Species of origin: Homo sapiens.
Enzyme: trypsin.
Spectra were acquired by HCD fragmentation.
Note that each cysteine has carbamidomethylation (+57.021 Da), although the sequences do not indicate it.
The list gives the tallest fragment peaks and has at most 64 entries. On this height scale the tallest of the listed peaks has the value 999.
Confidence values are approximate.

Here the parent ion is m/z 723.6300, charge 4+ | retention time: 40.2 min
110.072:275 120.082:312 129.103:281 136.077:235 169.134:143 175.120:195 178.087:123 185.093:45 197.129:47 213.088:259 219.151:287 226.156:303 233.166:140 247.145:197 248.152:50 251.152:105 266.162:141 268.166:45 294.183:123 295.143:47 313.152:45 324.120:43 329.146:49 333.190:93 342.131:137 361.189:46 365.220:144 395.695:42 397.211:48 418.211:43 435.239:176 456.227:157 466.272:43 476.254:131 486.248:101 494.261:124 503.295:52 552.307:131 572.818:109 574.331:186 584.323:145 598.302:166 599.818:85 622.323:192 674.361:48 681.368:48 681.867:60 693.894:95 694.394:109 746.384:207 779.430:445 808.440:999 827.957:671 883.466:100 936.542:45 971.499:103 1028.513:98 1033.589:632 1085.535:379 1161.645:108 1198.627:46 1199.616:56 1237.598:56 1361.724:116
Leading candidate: (ac)-YIHKPTNPDEPPVAEQPKPLYPYR, confident, 99%
Chemical formula: C135H199N33O38
Monoisotopic mass: 2890.4654 Da
Mass error: +8.8 ppm
Backbone bonds with an ion: 12 of 23
Peak annotations: 110.072 (Imm-H), 136.077 (Imm-Y), 169.134 (internal-PV-CO), 175.120 (y1), 178.087 (a1), 185.093 (internal-PD-CO), 197.129 (internal-PV), 213.088 (internal-PD), 226.156 (internal-KP), 251.152 (internal-IH), 266.162 (internal-HK), 268.166 (internal-PVA), 294.183 (internal-PPV), 295.143 (internal-PTN-H2O), 313.152 (internal-PTN), 324.120 (internal-PDE-H2O), 329.146 (internal-AEQ), 342.131 (internal-PDE), 365.220 (internal-PPVA), 397.211 (internal-PVAE), 418.211 (y3-NH3), 435.239 (y3), 456.227 (b3), 494.261 (internal-PPVAE), 552.307 (y14+++), 572.818 (y9-NH3++), 584.323 (b4), 598.302 (y4), 622.323 (internal-PPVAEQ), 779.430 (y13++), 808.440 (y6), 827.957 (y14++), 883.466 (y15-H2O++), 936.542 (y7), 1033.589 (y8), 1161.645 (y9), 1237.598 (b10), 1361.724 (y11)